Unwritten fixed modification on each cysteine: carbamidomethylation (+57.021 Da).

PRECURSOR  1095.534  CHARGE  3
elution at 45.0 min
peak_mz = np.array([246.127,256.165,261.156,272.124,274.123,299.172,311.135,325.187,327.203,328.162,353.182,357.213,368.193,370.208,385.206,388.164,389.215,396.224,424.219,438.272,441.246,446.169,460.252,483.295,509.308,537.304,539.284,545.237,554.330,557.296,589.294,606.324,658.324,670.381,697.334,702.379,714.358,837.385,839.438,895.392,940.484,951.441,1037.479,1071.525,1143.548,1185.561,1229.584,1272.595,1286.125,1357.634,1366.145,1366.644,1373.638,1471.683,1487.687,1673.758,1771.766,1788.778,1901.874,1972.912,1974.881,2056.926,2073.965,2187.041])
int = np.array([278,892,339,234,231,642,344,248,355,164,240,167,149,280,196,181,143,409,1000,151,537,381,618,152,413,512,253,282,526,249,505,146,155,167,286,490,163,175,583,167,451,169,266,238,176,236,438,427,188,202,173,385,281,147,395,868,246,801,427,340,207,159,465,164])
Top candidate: AAIANLCIGDVITAIDGENTSNMTHLEAQNK (0.99)
PTMs: only the fixed ones
Theoretical neutral mass: 3283.5813 Da
Matched intensity: 80%
Bond coverage: 25 of 30
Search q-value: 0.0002
Order not shown by the fragments: A1-I3, G9-D10, G17-E18, N30-K31
Annotation:
| m/z | ion |
|---|---|
| 424.219 | b5-NH3 |
| 256.165 | b3 |
| 1673.758 | y15 |
| 1788.778 | y16 |
| 299.172 | internal IAN |
| 460.252 | y4 |
| 839.438 | y7 |
| 441.246 | b5 |
| 554.330 | b6 |
| 537.304 | b6-NH3 |
| 589.294 | y5 |
| 702.379 | y6 |
| 2073.965 | y19 |
| 940.484 | y8 |
| 1229.584 | y23^2+ |
| 1272.595 | y11 |
| 1901.874 | y17 |
| 1487.687 | y13 |
| 1366.644 | y25^2+ isotope |
| 446.169 | internal CIGD |
| 327.203 | b4 |
| 1972.912 | y18 |
| 261.156 | y2 |
| 697.334 | b7-NH3 |
| 1373.638 | y12 |
| 370.208 | internal AIAN |
| 246.127 | internal LC-CO |
| 1037.479 | y19^2+ |
| 1771.766 | y16-NH3 |
| 1071.525 | y9 |
| 1185.561 | y10 |
| 272.124 | internal GDV |
| 274.123 | internal LC |
| 1357.634 | y25-NH3^2+ |
| 385.206 | internal IGDV |
| 1286.125 | y24^2+ |
| 388.164 | internal NLC |
| 1143.548 | y21^2+ |
| 837.385 | y15^2+ |
| 1366.145 | y25^2+ |
| 951.441 | y17^2+ |
| 2187.041 | y20 |
| 714.358 | b7 |
| 2056.926 | y19-NH3 |
| 389.215 | y3 |

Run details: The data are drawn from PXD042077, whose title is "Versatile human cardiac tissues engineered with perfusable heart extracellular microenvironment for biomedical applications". Biological source: Sus scrofa domesticus. The protease used was trypsin. Spectra were acquired by HCD fragmentation; the instrument was Q Exactive HF.